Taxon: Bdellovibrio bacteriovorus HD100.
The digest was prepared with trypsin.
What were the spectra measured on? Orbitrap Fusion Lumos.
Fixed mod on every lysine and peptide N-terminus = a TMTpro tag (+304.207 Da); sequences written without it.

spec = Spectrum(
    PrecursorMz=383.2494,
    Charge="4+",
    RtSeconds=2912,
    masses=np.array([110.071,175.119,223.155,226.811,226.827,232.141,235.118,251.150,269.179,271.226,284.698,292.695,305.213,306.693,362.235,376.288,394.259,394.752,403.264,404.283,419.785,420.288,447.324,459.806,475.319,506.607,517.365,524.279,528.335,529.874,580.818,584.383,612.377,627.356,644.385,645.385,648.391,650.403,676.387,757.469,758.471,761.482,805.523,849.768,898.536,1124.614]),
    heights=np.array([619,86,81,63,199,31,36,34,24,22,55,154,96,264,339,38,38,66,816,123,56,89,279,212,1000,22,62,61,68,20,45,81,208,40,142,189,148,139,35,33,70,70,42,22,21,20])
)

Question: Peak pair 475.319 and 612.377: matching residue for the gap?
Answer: Delta = 137.058; match: histidine (H) (residue mass 137.059).

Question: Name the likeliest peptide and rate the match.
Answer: GLHIPTKR - 98%

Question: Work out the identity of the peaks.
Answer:
m/z 110.071: imm. H
m/z 175.119: y1
m/z 223.155: internal-LH-CO
m/z 251.150: internal-LH
m/z 269.179: y4 3+
m/z 305.213: tag ion
m/z 306.693: b3 2+
m/z 362.235: b1
m/z 394.259: y4-H2O 2+
m/z 394.752: y4-NH3 2+
m/z 403.264: y4 2+
m/z 447.324: a2
m/z 459.806: y5 2+
m/z 475.319: b2
m/z 528.335: y6 2+
m/z 584.383: a3
m/z 612.377: b3
m/z 805.523: y4

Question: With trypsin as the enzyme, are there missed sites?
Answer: 1 in total, after K7.